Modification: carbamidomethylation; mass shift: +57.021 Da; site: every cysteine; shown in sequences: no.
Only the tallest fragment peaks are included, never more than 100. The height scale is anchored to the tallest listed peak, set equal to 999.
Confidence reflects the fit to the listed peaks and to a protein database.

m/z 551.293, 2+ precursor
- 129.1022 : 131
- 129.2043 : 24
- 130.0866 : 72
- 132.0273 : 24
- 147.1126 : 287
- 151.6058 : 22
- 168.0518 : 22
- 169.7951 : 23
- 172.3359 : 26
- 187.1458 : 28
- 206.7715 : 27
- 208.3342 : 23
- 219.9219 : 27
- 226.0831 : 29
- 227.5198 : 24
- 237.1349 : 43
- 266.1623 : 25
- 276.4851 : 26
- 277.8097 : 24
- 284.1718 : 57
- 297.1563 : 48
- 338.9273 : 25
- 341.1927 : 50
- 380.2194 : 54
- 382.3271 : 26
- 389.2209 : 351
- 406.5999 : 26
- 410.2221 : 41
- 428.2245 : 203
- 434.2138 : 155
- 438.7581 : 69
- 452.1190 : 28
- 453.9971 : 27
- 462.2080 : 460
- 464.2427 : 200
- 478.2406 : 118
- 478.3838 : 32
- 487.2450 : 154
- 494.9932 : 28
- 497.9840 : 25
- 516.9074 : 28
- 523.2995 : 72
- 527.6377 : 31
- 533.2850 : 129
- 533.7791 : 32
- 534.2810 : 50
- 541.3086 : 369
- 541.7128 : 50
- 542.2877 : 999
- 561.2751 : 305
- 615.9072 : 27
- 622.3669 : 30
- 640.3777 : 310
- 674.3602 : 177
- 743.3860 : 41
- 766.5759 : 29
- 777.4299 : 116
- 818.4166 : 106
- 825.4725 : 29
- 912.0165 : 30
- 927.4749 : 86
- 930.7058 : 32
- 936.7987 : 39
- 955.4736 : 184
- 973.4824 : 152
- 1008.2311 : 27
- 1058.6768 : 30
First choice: (pyro)-QNVHVLSGHK - almost certain, 99%
Formula: C48H76N16O14
Monoisotopic mass: 1100.5727 Da
Bond coverage: 8 of 9
Protein: Pre-mRNA-splicing factor prp5 (prp5, O13615)
Species: Schizosaccharomyces pombe
Explained peaks: 542.2877 -> precursor-H2O²⁺; 462.2080 -> b4; 541.3086 -> y5; 389.2209 -> y7²⁺; 640.3777 -> y6; 561.2751 -> b5; 147.1126 -> y1; 428.2245 -> y4; 955.4736 -> b9; 674.3602 -> b6; 434.2138 -> a4; 129.1022 -> y1-H2O; 533.2850 -> a5; 478.2406 -> b9²⁺; 777.4299 -> y7; 818.4166 -> b8; 927.4749 -> a9; 523.2995 -> y5-H2O; 130.0866 -> y1-NH3; 438.7581 -> y8²⁺; 284.1718 -> y2; 380.2194 -> y7-H2O²⁺; 341.1927 -> y3; 297.1563 -> a3; 237.1349 -> internal-VH; 743.3860 -> b7-H2O; 622.3669 -> y6-H2O; 226.0831 -> b2; 266.1623 -> y2-H2O

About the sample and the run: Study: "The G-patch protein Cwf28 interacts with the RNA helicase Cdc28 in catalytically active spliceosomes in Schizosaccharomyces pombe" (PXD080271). The sample comes from Schizosaccharomyces pombe. Proteins were cut into peptides with trypsin. Fragmentation: HCD; instrument: LTQ Orbitrap Elite.